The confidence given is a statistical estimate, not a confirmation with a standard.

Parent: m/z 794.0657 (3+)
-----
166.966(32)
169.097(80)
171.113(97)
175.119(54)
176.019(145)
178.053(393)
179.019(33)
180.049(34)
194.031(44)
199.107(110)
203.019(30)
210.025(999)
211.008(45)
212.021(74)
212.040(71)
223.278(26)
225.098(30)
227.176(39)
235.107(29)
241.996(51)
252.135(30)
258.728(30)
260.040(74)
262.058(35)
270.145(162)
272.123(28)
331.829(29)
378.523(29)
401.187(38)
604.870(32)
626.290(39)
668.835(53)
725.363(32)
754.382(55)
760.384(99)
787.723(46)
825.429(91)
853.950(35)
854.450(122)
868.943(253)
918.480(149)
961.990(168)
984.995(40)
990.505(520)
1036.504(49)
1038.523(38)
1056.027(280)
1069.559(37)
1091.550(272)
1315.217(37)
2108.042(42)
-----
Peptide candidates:
* TPAMGSVSSLISGRPC[Carbamidomethyl]PGGPAPQR: 0.90
PTMs: carbamidomethylation on C16
Theoretical neutral mass: 2379.1787 Da
Mass error: -1.5 ppm
Bond coverage: 12 of 23
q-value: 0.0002
Stretches of unproven order: S9-L10, S12-R14, P15-Q23
Explained peaks: 990.505 is y20++, 1056.027 is y21++, 1091.550 is y22++, 868.943 is y17++, 961.990 is y19++, 270.145 is b3+, 918.480 is y18++, 199.107 is b2+, 760.384 is y23+++, 171.113 is a2+, 825.429 is y16++, 169.097 is internal PA, 175.119 is y1+, 668.835 is y13++, 1036.504 is y10+, 227.176 is internal LI, 626.290 is b7-H2O+, 401.187 is b4+, 725.363 is y14++, 252.135 is b3-H2O+

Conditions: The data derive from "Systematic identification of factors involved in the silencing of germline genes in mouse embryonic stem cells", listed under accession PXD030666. The biological source of the sample is Mus musculus. The study seeks factors that silence germline genes in mouse embryonic stem cells, using a genome-wide CRISPR knockout screen with a Dazl-GFP reporter. For proteomics, endogenous USP7 was immunoprecipitated from wild-type and Usp7-knockout embryonic stem cells in three independent experiments. The knockout cells serve as the negative control for identifying USP7 interactors. Sample conditions: material: embryonic stem cells; genotype: Usp7 knockout; treatment: anti-USP7 immunoprecipitation; extract: USP7 immunoprecipitate. The proteins were cleaved with trypsin. What were the spectra measured on? Q Exactive Plus.